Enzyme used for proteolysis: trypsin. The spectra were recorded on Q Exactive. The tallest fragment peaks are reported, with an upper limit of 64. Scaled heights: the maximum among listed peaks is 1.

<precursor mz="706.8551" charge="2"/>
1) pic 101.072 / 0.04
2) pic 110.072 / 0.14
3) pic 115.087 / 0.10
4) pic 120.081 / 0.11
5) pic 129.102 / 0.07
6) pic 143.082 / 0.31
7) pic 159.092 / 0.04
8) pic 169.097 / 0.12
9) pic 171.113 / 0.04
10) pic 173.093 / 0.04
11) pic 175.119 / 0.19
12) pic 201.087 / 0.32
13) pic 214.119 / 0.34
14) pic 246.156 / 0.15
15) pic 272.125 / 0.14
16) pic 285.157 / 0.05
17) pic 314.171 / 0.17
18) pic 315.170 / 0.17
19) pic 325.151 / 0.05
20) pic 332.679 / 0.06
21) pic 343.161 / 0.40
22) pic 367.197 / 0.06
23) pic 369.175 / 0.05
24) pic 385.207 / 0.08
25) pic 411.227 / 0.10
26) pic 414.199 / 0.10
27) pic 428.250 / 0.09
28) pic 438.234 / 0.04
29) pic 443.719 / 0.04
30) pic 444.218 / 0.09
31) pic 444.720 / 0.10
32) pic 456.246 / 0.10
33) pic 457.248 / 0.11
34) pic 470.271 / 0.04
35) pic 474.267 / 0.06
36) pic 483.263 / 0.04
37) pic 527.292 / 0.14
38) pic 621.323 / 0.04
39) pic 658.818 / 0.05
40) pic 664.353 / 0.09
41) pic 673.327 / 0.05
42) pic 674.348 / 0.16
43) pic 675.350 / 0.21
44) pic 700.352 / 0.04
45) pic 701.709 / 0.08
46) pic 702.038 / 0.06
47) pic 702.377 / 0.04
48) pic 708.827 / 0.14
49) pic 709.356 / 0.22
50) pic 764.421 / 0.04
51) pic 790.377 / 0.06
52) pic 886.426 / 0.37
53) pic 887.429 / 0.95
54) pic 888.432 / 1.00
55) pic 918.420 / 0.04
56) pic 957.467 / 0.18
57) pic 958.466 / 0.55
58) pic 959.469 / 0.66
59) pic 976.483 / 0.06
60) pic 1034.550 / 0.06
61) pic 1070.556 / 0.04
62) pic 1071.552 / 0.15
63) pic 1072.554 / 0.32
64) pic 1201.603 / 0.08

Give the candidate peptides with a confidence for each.
* AAAEIAPDAEVEAR (near certain)

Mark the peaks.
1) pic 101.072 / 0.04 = unknown
2) pic 110.072 / 0.14 = unknown
3) pic 115.087 / 0.10 = a2
4) pic 120.081 / 0.11 = unknown
5) pic 129.102 / 0.07 = unknown
6) pic 143.082 / 0.31 = b2
7) pic 159.092 / 0.04 = unknown
8) pic 169.097 / 0.12 = unknown
9) pic 171.113 / 0.04 = unknown
10) pic 173.093 / 0.04 = unknown
11) pic 175.119 / 0.19 = y1
12) pic 201.087 / 0.32 = unknown
13) pic 214.119 / 0.34 = b3
14) pic 246.156 / 0.15 = y2
15) pic 272.125 / 0.14 = internal AAE
16) pic 285.157 / 0.05 = unknown
17) pic 314.171 / 0.17 = internal AEI
18) pic 315.170 / 0.17 = unknown
19) pic 325.151 / 0.05 = b4-H2O
20) pic 332.679 / 0.06 = unknown
21) pic 343.161 / 0.40 = b4
22) pic 367.197 / 0.06 = unknown
23) pic 369.175 / 0.05 = unknown
24) pic 385.207 / 0.08 = internal AAEI
25) pic 411.227 / 0.10 = internal EIAP
26) pic 414.199 / 0.10 = unknown
27) pic 428.250 / 0.09 = a5
28) pic 438.234 / 0.04 = b5-H2O
29) pic 443.719 / 0.04 = y8++
30) pic 444.218 / 0.09 = unknown
31) pic 444.720 / 0.10 = unknown
32) pic 456.246 / 0.10 = b5
33) pic 457.248 / 0.11 = unknown
34) pic 470.271 / 0.04 = unknown
35) pic 474.267 / 0.06 = y4
36) pic 483.263 / 0.04 = unknown
37) pic 527.292 / 0.14 = unknown
38) pic 621.323 / 0.04 = unknown
39) pic 658.818 / 0.05 = unknown
40) pic 664.353 / 0.09 = unknown
41) pic 673.327 / 0.05 = unknown
42) pic 674.348 / 0.16 = y6
43) pic 675.350 / 0.21 = unknown
44) pic 700.352 / 0.04 = unknown
45) pic 701.709 / 0.08 = unknown
46) pic 702.038 / 0.06 = unknown
47) pic 702.377 / 0.04 = unknown
48) pic 708.827 / 0.14 = unknown
49) pic 709.356 / 0.22 = unknown
50) pic 764.421 / 0.04 = unknown
51) pic 790.377 / 0.06 = unknown
52) pic 886.426 / 0.37 = y8
53) pic 887.429 / 0.95 = unknown
54) pic 888.432 / 1.00 = unknown
55) pic 918.420 / 0.04 = unknown
56) pic 957.467 / 0.18 = y9
57) pic 958.466 / 0.55 = unknown
58) pic 959.469 / 0.66 = unknown
59) pic 976.483 / 0.06 = unknown
60) pic 1034.550 / 0.06 = unknown
61) pic 1070.556 / 0.04 = y10
62) pic 1071.552 / 0.15 = unknown
63) pic 1072.554 / 0.32 = unknown
64) pic 1201.603 / 0.08 = unknown

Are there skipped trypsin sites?
No.